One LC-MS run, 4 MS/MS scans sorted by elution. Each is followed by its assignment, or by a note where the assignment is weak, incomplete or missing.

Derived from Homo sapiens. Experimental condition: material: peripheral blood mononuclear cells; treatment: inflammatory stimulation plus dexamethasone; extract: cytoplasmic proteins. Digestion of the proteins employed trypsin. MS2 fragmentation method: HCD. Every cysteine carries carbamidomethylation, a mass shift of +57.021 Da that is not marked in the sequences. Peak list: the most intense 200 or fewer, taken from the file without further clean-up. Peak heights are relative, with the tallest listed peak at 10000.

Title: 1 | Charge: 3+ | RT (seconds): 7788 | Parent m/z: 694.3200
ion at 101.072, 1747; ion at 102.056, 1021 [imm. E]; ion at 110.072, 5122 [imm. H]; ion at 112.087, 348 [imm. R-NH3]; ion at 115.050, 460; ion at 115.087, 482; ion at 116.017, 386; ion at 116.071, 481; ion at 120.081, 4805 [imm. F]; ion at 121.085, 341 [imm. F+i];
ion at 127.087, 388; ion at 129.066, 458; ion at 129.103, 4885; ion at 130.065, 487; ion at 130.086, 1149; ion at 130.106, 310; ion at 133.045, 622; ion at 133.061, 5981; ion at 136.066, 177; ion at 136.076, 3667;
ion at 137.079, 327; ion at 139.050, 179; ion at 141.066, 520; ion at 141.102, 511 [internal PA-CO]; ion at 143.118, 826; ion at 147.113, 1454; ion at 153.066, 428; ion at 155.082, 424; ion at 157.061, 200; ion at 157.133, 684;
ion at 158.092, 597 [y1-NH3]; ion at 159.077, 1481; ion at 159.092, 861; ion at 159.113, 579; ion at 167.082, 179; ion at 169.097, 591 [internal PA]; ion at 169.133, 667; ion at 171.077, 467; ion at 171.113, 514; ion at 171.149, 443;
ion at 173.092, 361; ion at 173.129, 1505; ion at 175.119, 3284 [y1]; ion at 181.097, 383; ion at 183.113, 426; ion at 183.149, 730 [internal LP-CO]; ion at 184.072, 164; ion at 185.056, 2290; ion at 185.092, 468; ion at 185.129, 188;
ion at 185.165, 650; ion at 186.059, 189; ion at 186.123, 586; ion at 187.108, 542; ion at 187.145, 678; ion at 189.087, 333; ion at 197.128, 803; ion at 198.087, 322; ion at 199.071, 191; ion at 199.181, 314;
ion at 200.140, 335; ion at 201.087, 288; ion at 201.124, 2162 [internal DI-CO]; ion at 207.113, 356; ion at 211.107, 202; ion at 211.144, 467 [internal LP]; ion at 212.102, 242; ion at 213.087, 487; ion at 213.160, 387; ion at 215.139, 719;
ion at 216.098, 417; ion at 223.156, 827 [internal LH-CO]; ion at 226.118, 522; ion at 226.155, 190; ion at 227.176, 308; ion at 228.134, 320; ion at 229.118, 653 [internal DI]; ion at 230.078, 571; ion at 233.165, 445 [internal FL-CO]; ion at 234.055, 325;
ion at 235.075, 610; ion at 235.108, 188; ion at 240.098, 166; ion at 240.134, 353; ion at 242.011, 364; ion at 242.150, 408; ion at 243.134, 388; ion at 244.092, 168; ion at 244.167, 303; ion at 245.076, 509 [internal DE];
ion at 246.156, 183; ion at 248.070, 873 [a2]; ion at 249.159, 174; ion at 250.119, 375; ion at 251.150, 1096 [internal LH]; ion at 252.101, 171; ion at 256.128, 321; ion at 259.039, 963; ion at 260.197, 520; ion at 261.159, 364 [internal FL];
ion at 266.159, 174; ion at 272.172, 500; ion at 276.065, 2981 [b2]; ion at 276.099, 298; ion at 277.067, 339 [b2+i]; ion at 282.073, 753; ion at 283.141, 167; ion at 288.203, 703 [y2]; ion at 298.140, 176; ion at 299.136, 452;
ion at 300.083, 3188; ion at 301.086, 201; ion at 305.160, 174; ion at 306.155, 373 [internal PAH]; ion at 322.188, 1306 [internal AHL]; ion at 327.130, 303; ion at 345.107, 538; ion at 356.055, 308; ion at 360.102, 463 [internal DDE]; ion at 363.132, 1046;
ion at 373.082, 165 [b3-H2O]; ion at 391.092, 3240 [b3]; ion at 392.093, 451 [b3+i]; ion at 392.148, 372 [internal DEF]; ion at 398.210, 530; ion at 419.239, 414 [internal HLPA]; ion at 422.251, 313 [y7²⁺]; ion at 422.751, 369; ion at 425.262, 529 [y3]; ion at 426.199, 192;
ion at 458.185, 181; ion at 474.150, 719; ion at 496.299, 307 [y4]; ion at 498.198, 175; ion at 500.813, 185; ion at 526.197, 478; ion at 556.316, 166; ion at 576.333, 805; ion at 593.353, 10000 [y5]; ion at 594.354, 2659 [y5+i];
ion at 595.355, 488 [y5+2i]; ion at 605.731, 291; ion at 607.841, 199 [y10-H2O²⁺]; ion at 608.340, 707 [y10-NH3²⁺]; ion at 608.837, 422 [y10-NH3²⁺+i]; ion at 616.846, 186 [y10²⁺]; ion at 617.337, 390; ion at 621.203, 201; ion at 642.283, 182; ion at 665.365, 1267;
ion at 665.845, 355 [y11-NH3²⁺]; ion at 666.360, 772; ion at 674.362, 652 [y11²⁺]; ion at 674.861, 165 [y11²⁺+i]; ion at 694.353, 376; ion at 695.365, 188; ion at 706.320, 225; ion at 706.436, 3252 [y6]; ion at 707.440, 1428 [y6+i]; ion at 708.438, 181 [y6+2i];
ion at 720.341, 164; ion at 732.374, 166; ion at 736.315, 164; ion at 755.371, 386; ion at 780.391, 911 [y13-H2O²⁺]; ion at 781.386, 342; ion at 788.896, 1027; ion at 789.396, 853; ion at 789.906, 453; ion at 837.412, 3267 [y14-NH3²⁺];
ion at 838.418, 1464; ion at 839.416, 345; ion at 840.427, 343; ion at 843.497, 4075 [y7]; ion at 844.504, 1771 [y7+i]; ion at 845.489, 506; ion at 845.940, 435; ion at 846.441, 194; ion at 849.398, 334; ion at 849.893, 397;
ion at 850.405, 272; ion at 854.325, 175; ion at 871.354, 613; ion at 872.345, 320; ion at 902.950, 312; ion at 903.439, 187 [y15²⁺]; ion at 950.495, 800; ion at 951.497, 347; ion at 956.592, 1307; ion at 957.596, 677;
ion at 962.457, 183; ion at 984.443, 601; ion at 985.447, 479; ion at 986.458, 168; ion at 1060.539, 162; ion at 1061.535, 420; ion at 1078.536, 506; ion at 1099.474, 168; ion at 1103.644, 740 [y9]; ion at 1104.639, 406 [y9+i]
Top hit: DCDIN[+0.9840]DDEFLHLPAHLR
Posterior probability: 60%
Other contenders: DCDINDDEFLHLPAHLR at M+1 (confidence 35%)

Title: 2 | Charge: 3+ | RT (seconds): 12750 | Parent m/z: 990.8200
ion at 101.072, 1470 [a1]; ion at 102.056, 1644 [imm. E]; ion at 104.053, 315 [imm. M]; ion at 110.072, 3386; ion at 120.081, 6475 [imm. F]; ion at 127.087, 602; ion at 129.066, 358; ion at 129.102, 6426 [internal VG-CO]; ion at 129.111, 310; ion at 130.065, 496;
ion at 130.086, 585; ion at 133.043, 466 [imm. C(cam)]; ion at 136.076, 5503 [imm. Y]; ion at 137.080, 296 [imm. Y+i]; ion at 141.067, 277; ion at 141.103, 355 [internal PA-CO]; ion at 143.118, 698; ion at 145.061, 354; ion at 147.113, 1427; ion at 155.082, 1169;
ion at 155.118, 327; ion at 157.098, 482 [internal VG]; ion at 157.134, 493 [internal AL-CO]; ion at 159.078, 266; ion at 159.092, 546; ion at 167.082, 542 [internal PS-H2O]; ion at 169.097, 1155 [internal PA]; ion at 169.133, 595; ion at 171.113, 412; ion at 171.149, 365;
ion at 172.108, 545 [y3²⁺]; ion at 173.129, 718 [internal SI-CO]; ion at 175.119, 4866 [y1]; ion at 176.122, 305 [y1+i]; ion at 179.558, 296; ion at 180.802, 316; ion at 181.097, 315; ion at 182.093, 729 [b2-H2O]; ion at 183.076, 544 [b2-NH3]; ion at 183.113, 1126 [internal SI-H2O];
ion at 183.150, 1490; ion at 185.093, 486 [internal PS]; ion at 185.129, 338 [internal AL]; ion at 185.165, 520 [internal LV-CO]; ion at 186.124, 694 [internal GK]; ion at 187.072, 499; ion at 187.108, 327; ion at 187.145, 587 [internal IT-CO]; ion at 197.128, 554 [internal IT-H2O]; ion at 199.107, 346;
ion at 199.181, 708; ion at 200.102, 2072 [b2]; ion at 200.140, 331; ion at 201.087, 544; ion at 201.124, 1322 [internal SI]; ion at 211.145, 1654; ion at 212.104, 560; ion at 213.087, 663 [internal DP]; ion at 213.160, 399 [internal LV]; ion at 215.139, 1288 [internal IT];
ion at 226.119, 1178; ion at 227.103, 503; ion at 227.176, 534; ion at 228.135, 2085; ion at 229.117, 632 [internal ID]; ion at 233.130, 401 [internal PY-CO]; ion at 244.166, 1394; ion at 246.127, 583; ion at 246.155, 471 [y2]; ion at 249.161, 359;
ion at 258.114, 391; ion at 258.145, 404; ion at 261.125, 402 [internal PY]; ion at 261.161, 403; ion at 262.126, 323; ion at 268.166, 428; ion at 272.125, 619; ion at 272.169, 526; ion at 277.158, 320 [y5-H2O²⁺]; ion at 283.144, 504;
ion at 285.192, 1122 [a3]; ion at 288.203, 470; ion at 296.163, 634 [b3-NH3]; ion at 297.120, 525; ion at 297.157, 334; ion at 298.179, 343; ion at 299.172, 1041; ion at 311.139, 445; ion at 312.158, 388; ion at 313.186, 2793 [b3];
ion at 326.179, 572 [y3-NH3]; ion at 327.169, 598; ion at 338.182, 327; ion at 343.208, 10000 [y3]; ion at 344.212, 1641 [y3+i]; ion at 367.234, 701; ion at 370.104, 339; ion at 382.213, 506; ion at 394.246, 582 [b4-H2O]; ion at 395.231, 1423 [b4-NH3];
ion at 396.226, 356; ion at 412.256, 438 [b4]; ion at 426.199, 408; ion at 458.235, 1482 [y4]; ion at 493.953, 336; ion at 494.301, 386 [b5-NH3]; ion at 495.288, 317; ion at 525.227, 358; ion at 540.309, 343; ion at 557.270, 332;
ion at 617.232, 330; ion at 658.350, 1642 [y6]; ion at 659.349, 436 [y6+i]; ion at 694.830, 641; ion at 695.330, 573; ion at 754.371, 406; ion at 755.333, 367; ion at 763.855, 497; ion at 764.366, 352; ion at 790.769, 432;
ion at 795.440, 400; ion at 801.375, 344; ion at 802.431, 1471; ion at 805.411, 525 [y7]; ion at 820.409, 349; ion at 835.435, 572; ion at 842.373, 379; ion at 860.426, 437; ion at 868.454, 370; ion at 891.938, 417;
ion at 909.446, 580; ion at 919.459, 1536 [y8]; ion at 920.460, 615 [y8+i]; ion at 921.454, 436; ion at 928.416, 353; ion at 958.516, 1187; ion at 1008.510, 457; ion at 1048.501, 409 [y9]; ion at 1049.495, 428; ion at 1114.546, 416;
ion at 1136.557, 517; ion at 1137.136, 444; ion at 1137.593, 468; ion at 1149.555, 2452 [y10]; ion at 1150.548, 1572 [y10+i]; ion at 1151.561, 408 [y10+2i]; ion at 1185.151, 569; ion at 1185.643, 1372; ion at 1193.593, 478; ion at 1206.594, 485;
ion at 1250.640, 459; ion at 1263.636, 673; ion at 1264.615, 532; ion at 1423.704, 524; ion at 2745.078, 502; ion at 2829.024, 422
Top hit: QALVVGKPSPYMFECITENFSIDPAR at M+1
Posterior probability: 90%

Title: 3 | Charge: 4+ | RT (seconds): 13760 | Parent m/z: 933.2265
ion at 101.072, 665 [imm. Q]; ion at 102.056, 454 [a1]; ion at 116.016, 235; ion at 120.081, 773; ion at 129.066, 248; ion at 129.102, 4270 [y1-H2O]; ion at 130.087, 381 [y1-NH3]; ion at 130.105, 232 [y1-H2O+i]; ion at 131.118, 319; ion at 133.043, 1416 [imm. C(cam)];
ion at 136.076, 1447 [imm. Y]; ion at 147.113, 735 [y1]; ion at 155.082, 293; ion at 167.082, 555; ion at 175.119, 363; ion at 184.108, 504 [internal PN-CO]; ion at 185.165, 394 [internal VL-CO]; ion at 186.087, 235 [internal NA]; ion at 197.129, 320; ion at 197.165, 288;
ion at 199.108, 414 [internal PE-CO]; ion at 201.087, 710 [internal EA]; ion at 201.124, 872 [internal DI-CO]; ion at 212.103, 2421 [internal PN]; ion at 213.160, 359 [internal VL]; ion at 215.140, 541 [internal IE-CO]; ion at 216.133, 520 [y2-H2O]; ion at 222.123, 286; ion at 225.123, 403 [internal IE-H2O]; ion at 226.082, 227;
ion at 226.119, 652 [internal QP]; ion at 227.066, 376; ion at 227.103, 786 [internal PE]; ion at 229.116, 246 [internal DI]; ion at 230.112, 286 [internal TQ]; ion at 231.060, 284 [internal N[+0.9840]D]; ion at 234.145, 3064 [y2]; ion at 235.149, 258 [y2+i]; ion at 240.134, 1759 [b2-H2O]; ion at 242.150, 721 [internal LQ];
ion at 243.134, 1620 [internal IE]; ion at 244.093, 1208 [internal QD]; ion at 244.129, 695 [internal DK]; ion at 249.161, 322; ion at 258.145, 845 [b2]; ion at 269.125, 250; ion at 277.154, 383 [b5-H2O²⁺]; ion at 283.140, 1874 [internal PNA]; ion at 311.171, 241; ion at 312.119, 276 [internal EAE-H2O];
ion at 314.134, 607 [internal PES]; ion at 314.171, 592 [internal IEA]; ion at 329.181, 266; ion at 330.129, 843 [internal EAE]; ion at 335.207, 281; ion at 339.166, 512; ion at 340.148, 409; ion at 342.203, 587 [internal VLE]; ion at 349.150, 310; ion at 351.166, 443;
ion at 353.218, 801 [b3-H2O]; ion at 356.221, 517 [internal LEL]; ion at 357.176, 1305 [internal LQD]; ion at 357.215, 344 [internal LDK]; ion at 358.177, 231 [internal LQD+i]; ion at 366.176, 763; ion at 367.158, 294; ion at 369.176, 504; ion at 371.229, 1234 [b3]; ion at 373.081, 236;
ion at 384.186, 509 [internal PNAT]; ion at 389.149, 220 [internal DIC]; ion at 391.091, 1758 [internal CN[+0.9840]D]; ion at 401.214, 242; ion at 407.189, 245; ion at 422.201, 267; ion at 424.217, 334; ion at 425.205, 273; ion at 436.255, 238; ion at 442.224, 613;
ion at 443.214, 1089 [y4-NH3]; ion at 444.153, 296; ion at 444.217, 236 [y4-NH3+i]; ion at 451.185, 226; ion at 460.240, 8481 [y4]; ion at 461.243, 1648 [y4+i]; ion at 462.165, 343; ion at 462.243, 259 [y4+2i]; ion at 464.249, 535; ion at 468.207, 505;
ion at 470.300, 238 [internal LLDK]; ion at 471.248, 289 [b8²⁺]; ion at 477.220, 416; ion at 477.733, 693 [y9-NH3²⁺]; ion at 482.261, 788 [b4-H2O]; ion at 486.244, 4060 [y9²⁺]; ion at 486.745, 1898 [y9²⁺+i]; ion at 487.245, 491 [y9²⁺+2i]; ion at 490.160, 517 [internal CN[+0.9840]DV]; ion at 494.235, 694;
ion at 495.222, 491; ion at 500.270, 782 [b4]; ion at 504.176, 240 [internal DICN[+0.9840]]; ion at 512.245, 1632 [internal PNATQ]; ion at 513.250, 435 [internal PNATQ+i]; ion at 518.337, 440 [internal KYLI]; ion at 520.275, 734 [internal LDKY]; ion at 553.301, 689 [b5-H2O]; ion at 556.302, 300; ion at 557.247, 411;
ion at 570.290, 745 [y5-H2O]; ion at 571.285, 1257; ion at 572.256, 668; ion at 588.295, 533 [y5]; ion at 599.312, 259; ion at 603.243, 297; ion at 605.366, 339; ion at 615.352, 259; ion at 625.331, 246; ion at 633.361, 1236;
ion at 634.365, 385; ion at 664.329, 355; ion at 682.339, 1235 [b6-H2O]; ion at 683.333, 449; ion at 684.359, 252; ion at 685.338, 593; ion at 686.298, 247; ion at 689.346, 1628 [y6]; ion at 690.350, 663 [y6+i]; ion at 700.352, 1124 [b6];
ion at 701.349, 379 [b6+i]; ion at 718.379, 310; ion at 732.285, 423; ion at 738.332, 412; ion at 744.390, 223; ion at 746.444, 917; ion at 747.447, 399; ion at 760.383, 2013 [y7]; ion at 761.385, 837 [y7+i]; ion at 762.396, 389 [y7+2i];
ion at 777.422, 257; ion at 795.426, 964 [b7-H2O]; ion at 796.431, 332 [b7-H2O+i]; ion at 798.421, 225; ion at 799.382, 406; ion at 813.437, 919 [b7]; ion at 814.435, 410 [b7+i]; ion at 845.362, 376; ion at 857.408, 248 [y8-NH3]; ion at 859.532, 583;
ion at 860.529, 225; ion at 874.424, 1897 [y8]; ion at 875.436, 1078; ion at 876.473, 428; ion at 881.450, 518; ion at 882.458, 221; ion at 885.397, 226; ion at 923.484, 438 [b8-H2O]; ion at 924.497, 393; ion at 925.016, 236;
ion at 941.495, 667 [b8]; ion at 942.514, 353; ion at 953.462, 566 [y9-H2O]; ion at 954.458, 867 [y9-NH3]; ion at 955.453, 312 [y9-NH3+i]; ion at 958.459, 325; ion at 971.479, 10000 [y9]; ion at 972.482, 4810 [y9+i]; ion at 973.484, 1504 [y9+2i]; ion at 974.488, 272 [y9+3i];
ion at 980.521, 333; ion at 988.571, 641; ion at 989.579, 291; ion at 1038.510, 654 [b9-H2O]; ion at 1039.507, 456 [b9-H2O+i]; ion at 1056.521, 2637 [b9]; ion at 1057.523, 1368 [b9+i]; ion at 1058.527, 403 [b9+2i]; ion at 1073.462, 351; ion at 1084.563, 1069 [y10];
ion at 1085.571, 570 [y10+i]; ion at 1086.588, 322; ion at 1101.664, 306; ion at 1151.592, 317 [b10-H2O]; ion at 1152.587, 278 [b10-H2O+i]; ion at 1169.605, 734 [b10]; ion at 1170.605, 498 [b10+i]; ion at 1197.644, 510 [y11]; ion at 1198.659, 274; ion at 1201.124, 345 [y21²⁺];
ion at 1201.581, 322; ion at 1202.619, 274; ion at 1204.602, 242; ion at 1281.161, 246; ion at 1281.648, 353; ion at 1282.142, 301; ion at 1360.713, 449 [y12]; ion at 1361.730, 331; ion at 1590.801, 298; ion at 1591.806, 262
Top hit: EKIEAELQDICN[+0.9840]DVLELLDKYLIPNATQPESK
Posterior probability: 80%
Other contenders: EKIEAELQDICNDVLELLDKYLIPNATQPESK at M+1 (confidence 20%)

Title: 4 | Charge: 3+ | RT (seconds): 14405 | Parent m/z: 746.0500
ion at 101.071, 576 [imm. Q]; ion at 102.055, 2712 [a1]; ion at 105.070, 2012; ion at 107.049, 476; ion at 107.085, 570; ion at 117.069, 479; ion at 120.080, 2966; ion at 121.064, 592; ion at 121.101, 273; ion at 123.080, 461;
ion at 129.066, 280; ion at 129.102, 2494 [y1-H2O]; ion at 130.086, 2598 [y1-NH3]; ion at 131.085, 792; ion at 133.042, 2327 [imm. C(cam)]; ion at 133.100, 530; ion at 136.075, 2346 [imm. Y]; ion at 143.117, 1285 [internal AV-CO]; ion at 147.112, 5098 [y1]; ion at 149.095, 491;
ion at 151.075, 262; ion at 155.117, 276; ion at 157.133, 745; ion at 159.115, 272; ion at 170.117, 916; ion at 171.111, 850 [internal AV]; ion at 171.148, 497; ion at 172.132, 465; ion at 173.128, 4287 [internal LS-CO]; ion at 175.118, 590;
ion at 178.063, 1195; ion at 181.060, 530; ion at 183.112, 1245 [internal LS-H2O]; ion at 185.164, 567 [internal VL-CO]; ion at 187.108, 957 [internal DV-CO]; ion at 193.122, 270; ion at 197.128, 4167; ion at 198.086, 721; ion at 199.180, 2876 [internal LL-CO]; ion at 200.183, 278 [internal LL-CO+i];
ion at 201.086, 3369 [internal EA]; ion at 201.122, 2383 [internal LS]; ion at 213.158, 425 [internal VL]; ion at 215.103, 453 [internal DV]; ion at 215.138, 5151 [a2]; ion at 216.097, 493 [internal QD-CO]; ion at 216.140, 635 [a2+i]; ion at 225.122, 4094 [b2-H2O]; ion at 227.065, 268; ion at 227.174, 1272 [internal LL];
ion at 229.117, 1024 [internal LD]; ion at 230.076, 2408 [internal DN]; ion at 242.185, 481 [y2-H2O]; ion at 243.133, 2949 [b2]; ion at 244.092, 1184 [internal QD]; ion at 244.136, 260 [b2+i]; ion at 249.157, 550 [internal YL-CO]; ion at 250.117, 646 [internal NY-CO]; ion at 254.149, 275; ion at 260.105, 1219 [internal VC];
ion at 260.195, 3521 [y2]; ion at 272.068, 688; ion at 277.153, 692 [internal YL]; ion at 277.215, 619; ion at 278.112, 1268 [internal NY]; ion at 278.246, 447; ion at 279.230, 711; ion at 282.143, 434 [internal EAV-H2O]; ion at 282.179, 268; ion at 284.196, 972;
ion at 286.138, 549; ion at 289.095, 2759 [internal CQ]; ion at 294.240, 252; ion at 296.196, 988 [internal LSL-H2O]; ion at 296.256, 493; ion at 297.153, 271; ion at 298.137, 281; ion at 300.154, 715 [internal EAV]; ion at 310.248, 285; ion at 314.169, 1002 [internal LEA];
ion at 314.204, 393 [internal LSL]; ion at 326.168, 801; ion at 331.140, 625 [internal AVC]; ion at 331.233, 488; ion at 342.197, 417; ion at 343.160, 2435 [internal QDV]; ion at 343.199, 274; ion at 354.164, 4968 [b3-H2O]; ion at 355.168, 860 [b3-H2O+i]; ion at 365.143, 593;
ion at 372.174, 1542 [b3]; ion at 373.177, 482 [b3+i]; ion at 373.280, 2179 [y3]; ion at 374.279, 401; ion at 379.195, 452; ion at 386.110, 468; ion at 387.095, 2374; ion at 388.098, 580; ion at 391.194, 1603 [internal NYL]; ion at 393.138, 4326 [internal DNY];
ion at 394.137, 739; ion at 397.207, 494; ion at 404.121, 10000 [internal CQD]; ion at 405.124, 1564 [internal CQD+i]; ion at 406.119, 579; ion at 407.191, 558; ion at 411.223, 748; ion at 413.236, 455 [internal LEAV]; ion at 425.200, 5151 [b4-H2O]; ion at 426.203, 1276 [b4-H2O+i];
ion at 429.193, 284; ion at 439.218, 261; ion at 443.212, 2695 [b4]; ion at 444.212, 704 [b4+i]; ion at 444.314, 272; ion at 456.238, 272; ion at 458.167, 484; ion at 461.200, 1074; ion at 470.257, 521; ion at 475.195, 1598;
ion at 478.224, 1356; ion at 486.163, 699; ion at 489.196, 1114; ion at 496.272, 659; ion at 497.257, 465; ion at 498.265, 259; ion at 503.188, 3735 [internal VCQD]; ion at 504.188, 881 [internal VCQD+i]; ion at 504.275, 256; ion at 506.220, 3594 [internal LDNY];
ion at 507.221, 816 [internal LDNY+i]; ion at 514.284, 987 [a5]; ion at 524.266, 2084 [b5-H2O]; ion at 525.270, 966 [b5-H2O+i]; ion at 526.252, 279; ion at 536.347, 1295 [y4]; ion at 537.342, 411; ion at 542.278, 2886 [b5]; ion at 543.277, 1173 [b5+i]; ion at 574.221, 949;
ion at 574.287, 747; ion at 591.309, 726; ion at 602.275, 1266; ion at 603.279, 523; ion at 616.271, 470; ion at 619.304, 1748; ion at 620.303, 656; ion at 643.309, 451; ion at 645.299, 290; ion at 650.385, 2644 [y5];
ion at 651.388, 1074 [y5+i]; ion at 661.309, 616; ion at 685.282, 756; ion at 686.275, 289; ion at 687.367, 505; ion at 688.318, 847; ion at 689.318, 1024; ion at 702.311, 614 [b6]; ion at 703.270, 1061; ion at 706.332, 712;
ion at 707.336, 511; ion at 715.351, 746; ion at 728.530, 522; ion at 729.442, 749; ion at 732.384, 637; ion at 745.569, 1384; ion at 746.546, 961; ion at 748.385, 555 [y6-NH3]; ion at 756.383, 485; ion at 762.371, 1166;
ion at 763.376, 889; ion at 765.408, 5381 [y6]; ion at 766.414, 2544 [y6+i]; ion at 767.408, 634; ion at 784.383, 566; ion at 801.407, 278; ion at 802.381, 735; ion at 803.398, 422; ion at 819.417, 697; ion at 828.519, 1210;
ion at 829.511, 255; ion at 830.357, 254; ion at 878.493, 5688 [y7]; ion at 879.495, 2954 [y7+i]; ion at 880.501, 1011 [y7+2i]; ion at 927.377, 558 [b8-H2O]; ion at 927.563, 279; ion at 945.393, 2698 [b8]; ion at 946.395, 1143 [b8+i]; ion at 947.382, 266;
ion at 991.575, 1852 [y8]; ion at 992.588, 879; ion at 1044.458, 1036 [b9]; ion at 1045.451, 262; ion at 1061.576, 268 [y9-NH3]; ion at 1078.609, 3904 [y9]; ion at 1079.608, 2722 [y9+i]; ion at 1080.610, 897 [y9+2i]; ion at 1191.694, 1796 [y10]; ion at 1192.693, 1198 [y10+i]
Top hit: ELEAVCQDVLSLLDNYLIK at M+1
Posterior probability: 85%
Other contenders: ELEAVCQ[+0.9840]DVLSLLDNYLIK (confidence 5%)